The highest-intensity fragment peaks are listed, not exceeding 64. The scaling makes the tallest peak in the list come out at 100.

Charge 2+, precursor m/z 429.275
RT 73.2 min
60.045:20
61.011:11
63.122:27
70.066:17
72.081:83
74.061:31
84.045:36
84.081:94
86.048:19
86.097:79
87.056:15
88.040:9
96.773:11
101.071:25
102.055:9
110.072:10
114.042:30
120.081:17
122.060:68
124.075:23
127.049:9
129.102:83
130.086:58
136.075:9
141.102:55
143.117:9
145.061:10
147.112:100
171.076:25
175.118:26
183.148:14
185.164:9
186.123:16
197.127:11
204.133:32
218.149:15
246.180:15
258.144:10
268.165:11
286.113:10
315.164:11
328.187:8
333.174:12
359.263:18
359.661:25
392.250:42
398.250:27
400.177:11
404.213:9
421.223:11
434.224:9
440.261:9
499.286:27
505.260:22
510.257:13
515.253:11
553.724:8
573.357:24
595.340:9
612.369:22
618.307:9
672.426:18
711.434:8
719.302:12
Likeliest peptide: K[Carbamidomethyl]VVDLVK (prob. 0.70); alternatively [Carbamidomethyl]-KVVDLVK (prob. 0.20)
Neutral mass: 856.535 Da
Assignments, taking the likeliest candidate: 72.08 imm V; 84.08 imm K-NH3; 86.10 imm L/I; 88.04 imm D; 129.10 y1-H2O; 130.09 y1-NH3; 147.11 y1; 246.18 y2; 268.17 b2-NH3; 328.19 int(VDL); 359.26 y3; 499.29 b4; 573.36 y5; 595.34 b5-NH3; 612.37 b5; 672.43 y6; 711.43 b6

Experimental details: Experimental condition: organism: Synechococcus; treatment: cyanophage infection. The proteins underwent trypsin digestion. Instrument: Q Exactive; fragmentation: HCD.